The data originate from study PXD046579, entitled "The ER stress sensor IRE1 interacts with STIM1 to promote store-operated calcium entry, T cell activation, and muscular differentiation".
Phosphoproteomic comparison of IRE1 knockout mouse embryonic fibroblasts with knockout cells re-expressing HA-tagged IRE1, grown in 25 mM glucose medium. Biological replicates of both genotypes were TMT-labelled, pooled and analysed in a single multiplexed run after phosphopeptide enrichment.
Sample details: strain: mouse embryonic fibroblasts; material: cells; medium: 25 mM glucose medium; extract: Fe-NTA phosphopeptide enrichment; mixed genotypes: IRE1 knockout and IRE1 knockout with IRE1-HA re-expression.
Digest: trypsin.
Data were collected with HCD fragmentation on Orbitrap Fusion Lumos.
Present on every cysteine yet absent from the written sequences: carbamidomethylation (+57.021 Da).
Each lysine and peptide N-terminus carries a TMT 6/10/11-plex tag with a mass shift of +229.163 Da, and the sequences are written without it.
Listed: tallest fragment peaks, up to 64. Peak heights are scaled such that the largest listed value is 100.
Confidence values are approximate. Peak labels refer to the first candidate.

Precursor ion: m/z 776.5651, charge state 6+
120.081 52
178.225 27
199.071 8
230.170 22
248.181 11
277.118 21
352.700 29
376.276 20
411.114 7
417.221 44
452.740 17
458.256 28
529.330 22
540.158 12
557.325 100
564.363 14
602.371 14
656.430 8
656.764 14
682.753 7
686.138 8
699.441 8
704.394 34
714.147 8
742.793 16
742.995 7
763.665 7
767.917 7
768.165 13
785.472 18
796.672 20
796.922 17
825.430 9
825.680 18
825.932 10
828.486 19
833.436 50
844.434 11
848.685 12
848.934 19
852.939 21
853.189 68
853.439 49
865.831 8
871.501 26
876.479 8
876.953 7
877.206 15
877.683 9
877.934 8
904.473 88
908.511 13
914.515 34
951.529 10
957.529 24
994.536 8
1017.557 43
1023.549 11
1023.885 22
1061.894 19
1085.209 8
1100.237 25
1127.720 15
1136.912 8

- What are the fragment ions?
  y1 376.276; y3 602.371; y6 1127.720; y6²⁺ 564.363; y7²⁺ 742.995; y11³⁺ 656.430; y12³⁺ 699.441; y14³⁺ 785.472; y15³⁺ 828.486; y16³⁺ 871.501; y17³⁺ 914.515; y18³⁺ 957.529; b3 458.256; b4 557.325; b5 704.394; b6 833.436; b7 904.473; b8 1017.557; a4 529.330; a7 876.479; int FE 277.118; F immonium 120.081; cleaved tag 230.170; y11³⁺ iso1 656.764

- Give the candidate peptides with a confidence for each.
    GGNVFEALIQDDS(+79.97)EEEEEEEENRVLKPAKPEK | 0.99

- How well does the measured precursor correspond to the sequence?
  The deviation from the calculated m/z of 776.5658 is -0.9 ppm.